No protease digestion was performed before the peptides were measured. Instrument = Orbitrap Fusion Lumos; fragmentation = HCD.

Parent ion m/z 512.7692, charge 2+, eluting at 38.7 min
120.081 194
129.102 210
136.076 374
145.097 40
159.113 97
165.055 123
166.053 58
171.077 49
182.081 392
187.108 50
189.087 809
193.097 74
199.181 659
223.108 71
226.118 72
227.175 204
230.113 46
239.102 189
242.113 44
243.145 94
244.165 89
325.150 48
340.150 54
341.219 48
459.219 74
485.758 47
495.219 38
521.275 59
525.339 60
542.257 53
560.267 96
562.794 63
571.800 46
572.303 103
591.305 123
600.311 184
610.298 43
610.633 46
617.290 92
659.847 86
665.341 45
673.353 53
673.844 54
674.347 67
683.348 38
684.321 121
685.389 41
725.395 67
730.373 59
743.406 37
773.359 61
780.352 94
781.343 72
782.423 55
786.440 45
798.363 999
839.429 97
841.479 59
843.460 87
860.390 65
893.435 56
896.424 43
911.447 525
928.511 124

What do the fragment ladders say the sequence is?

Precursor (2+) at m/z 512.7692: neutral mass 1023.524 Da.

y ladder from the C-terminus, baseline water + proton = 19.018:
y1 182.081: +163.063 = Y
y2 239.102: +57.021 = G
y3 340.150: +101.048 = T
y? 684.321: +344.171 = a gap, left open
y? 798.363: +114.042 = N
y? 911.447: +113.084 = L/I
Gap between the last y ion and the whole peptide (MH+): 113.08 = L/I

b ions read from the N-terminal end; the starting point is a proton (1.007):
b2 227.175: +226.168 = tentatively L/I + L/I
b3 341.219: +114.044 = N
b? 685.389: +344.170 = a gap, left open
b? 786.440: +101.051 = T
b? 843.460: +57.020 = G
End of the b ladder to MH+ - H2O: 163.06 = Y

Together the steps give LLN<gap 344.170>TGY, with each open stretch written as its mass. L is written for L/I.

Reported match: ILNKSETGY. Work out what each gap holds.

KSE accounts for the 344.170 gap (calc. 344.170).
The whole peptide comes to 1023.524 Da, against 1023.524 measured.

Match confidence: secure, 99%
Identified fragments:
- y7, 798.363
- a2, 199.181
- y8, 911.447
- y1, 182.081
- immonium Y, 136.076
- b2, 227.175
- y2, 239.102
- y6, 684.321
- internal-NK, 243.145
- y7-H2O, 780.352
- b8, 843.460
- internal-NKSE, 459.219
- y7-NH3, 781.343
- y8-H2O, 893.435
- y3, 340.150
- b3, 341.219
- b7, 786.440
- b6, 685.389